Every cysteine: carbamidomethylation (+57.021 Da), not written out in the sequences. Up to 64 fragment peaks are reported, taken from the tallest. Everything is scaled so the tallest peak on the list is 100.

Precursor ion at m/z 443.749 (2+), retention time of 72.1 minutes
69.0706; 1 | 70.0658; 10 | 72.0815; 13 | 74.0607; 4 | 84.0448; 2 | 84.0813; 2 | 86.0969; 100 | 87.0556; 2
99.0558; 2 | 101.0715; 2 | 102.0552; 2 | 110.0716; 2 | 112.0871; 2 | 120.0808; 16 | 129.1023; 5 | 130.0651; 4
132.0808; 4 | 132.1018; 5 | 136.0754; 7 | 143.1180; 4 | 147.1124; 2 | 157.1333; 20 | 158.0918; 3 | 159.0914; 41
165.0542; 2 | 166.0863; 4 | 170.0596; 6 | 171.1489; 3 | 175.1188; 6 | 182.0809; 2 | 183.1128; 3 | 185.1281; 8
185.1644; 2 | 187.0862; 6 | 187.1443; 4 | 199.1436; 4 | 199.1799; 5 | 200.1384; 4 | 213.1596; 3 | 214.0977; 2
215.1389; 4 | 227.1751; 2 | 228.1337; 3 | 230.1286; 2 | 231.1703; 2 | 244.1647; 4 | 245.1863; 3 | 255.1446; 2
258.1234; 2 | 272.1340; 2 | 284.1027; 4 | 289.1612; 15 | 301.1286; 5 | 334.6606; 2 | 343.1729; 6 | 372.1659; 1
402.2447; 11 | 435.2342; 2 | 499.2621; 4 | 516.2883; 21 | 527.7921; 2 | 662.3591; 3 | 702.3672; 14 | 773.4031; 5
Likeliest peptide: LAWNIGGR
Estimated confidence: 0.99
Modified residues: none
Chemical formula: C40H63N13O10
Explained intensity: 64%
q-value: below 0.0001
Taxon: Danio rerio
Precursor neutral mass: 885.483 Da
Stretches of unproven order: none
Interpreted peaks: 86.0969 (immonium L/I), 159.0914 (immonium W), 516.2883 (y5+), 157.1333 (a2+), 289.1612 (y3+), 702.3672 (y6+), 402.2447 (y4+), 185.1281 (b2+), 343.1729 (y6-NH3++), 175.1188 (y1+), 773.4031 (y7+), 301.1286 (int WN), 200.1384 (int NI-CO), 499.2621 (y5-NH3+), 228.1337 (int NI), 158.0918 (y1-NH3+), 258.1234 (int AW), 272.1340 (y3-NH3+), 435.2342 (prec-NH3++), 112.0871 (immonium R-NH3), 230.1286 (int AW-CO), 87.0556 (immonium N), 372.1659 (int AWN)

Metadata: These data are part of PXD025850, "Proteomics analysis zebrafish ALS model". Sample source (organism): Danio rerio. The sample: material: whole larvae; time: 6 days post fertilization. Proteins were proteolysed with trypsin. Spectrometer: Q Exactive.